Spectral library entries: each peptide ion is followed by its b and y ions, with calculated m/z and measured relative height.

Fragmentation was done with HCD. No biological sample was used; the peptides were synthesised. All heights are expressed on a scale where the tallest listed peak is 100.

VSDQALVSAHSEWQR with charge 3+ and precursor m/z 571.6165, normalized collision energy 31
175.119	14	y1
187.108	41	b2
302.135	7	b3
303.178	6	y2
421.699	23	y6 2+
430.193	5	b4
457.217	10	y7 2+
489.257	15	y3
500.733	43	y8 2+
501.230	27	b5
550.268	50	y9 2+
606.810	47	y10 2+
614.314	9	b6
618.299	12	y4
642.328	62	y11 2+
705.331	46	y5
706.357	33	y12 2+
763.871	45	y13 2+
807.387	80	y14 2+
842.390	44	y6
913.427	28	y7
1000.460	100	y8
1099.528	46	y9
1212.612	17	y10
1283.649	8	y11

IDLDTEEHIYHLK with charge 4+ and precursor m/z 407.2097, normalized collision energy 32
147.113	100	y1
229.118	47	b2
260.197	53	y2
397.256	33	y3
405.735	17	y6 2+
470.256	13	y7 2+
534.777	10	y8 2+
560.319	70	y4
585.301	20	y9 2+
642.815	50	y10 2+
673.403	33	y5
810.462	27	y6
939.505	10	y7
1068.547	10	y8

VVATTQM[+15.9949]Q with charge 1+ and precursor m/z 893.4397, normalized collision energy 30
147.076	16	y1
199.144	18	b2
294.112	100	y2
371.229	14	b4
422.170	31	y3
523.218	20	y4
600.335	12	b6
624.266	17	y5
695.303	14	y6

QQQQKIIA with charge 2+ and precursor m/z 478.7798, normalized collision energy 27
203.139	100	y2
257.124	42	b2
316.223	7	y3
377.714	13	b6 2+
385.183	19	b3
444.318	33	y4
513.242	8	b4
572.377	25	y5
641.337	16	b5
700.435	35	y6
754.421	15	b6

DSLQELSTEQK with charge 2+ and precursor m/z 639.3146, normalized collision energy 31
147.113	11	y1
203.066	27	b2
275.171	24	y2
316.150	15	b3
353.193	4	y6 2+
404.214	11	y3
444.209	9	b4
481.743	4	y8 2+
505.262	28	y4
538.285	3	y9 2+
573.251	16	b5
592.294	79	y5
686.336	4	b6
705.378	67	y6
834.420	100	y7
962.479	50	y8
1075.563	8	y9

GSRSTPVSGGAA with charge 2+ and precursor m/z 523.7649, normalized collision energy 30
145.061	5	b2
161.092	37	y2
218.114	10	y3
275.135	10	y4
343.185	12	b7 2+
362.167	17	y5
415.212	17	b9 2+
443.723	100	b10 2+
461.235	6	y6
479.241	31	b11 2+
489.242	26	b5
558.288	14	y7
685.363	74	b7
772.395	28	b8
829.416	22	b9
886.438	96	b10
957.475	11	b11

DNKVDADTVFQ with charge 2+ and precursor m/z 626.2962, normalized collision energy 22
147.076	45	y1
294.145	100	y2
358.172	5	b3
393.213	5	y3
430.193	3	b8 2+
457.241	11	b4
479.727	4	b9 2+
494.261	8	y4
553.262	4	b10 2+
572.267	9	b5
643.305	9	b6
758.332	10	b7
859.379	7	b8
958.448	48	b9
1105.516	30	b10

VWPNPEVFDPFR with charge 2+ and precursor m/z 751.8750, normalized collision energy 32
175.119	4	y1
286.155	19	b2
419.240	77	y3
503.753	36	y8 2+
534.267	7	y4
560.775	4	y9 2+
609.301	11	y10 2+
681.336	20	y5
702.341	3	y11 2+
780.404	18	y6
909.446	7	y7
1006.499	100	y8
1120.542	10	y9
1217.595	57	y10

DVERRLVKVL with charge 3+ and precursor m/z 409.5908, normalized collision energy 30
132.102	27	y1
215.103	3	b2
231.170	4	y2
328.677	4	b5 2+
385.219	2	b6 2+
434.754	7	b7 2+
442.314	7	y7 2+
498.801	100	b8 2+
548.335	23	b9 2+

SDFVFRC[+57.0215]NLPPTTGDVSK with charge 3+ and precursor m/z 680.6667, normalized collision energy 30
147.113	7	y1
203.066	11	b2
234.145	8	y2
333.213	8	y3
350.135	17	b3
402.709	18	y8 2+
449.203	3	b4
451.235	82	y9 2+
505.262	3	y5
513.727	3	b8 2+
570.269	11	b9 2+
606.309	10	y6
707.357	14	y7
722.864	2	y13 2+
752.373	3	b6
796.398	27	y14 2+
804.410	60	y8
845.933	10	y15 2+
901.463	100	y9
919.467	10	y16 2+
1026.446	43	b8
1139.530	39	b9